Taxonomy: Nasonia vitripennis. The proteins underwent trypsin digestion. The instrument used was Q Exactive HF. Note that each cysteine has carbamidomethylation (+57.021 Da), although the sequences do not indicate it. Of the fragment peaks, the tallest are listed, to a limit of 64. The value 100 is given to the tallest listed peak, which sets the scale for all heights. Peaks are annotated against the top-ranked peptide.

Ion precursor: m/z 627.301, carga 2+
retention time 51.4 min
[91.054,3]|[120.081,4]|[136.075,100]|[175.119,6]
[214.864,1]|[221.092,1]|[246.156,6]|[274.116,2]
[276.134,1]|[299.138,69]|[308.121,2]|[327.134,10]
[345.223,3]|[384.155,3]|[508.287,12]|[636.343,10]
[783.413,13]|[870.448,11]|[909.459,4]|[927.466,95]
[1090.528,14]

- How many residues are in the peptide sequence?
  It has 10 residues.

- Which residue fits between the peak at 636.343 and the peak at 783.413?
  Gap of 147.070 observed, consistent with residue mass 147.068 for phenylalanine (F).

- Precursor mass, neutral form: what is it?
  Computed: 1252.587 Da. Method: (m/z − 1.00728) × 2.

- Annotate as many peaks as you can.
  175.12 y1 | 246.16 y2 | 345.22 y3 | 508.29 y4 | 636.34 y5 | 783.41 y6 | 870.45 y7 | 927.47 y8 | 1090.53 y9 | 327.13 b2 | 384.16 b3 | 909.46 y8-H2O | 299.14 a2 | 221.09 int YG | 276.13 int FQ | 308.12 int YGS | 120.08 imm(F) | 136.08 imm(Y)

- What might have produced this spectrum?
  YYGSFQYVAR
Conf.: 0.99

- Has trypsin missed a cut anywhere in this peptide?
  There are none.

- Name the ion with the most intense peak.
  m/z 136.075 = imm(Y); the immonium ion of tyrosine.

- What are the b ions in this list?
  b2 and b3.